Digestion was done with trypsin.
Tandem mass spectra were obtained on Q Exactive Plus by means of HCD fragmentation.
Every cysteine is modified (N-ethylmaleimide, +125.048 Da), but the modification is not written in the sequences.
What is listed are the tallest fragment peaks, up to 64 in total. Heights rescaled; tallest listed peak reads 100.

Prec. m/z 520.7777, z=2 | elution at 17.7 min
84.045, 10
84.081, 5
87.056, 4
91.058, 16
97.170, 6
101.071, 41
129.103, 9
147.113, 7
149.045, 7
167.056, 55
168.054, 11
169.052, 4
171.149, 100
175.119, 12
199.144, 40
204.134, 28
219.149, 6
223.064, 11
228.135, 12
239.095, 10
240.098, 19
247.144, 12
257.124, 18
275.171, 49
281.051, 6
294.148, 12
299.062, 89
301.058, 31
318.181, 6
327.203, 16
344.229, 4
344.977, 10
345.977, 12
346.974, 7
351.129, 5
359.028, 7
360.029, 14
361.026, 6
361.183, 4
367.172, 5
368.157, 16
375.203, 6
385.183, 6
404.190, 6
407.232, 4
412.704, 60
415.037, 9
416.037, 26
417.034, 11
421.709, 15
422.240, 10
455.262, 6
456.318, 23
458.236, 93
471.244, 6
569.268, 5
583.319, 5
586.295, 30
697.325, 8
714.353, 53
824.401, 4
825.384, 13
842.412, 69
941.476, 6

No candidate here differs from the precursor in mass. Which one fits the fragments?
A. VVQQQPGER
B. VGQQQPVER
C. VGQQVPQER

A, which is VVQQQPGER. Totals of matched b and y ions: 13 for A, 3 for B and 3 for C.

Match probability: 0.99
Marked peaks: E-H2O immonium = 84.045; Q immonium = 101.071; a2 = 171.149; y1 = 175.119; b2 = 199.144; internal VQ = 228.135; internal QQ = 257.124; b3 = 327.203; y3 = 361.183; internal QQQ = 385.183; y7-H2O++ = 412.704; y7++ = 421.709; b4 = 455.262; y4 = 458.236; y8++ = 471.244; y5-NH3 = 569.268; b5 = 583.319; y5 = 586.295; y6-NH3 = 697.325; y6 = 714.353; y7-H2O = 824.401; y7-NH3 = 825.384; y7 = 842.412; y8 = 941.476